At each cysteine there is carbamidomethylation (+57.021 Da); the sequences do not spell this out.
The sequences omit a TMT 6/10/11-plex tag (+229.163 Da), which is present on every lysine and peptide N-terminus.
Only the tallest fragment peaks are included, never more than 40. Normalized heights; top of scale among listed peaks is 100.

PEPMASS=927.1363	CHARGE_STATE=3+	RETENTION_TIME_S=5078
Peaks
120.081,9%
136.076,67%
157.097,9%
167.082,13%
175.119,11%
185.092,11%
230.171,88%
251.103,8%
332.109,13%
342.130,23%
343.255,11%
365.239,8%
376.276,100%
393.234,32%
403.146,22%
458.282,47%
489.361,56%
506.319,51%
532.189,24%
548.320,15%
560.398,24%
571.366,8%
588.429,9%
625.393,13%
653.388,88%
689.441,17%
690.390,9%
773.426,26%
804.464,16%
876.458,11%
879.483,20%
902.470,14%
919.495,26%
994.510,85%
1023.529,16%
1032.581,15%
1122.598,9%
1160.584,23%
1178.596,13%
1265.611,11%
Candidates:
- YLFPEDPSYSSTMIDDEALK (99%)
Theoretical neutral mass: 2778.3716 Da
Mass error: +5.6 ppm
Intensity explained: 77%
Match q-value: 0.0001
Measured neutral mass: 2778.387 Da
Fragment matches: 120.081 is F immonium; 136.076 is Y immonium; 157.097 is int(PS-28); 167.082 is int(PS-18); 185.092 is int(PS); 230.171 is cleaved tag; 251.103 is int(SY); 342.130 is int(PED); 365.239 is a1; 376.276 is y1; 393.234 is b1; 489.361 is y2; 506.319 is b2; 560.398 is y3; 625.393 is a3; 653.388 is b3; 689.441 is y4; 804.464 is y5; 879.483 is b5; 902.470 is y6-17; 919.495 is y6; 994.510 is b6; 1032.581 is y7; 1160.584 is b8-18; 1178.596 is b8
Likely also present: LDISDEFSEVIK (2+), giving 458.282 is b2; 571.366 is b3; 588.429 is y3; 773.426 is b5; 1265.611 is b9

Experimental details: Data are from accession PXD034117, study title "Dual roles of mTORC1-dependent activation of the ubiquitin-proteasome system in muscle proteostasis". The sample was taken from Mus musculus. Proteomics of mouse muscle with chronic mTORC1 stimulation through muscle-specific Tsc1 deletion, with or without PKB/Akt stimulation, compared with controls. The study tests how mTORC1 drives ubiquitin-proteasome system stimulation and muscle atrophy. Protease: trypsin. The spectra were recorded on Q Exactive HF.